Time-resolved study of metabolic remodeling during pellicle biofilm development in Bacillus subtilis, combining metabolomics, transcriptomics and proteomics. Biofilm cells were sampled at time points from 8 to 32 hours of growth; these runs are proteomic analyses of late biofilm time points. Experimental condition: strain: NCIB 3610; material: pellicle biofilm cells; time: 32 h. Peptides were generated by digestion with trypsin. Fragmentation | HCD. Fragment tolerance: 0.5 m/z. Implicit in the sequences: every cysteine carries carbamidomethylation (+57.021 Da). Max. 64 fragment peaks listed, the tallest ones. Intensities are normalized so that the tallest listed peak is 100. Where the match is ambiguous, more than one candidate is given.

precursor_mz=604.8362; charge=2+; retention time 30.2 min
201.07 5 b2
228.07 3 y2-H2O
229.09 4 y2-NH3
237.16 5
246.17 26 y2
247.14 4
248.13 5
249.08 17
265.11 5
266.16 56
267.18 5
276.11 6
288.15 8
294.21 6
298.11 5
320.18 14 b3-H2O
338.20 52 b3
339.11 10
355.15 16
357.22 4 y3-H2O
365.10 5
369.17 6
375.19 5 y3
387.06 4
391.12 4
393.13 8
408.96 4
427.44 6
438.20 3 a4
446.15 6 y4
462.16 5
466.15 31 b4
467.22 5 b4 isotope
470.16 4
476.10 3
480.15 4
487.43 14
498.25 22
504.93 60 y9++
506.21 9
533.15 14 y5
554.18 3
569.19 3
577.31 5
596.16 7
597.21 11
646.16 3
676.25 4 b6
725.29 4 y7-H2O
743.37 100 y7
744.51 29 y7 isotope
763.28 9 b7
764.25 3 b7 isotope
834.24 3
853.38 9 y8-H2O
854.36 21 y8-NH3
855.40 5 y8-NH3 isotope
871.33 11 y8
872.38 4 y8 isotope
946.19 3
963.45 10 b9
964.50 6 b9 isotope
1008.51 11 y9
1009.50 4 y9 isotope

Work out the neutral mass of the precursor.
The value is 1207.658 Da, the product of (m/z − 1.00728) and 2.

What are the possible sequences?
  TVHQPISAEVK 0.99

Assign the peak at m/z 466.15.
The peak at m/z 466.15 comes from b4, that is, the first 4 residues (TVHQ), charge 1+.

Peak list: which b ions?
b2, b3, b4, b6, b7 and b9.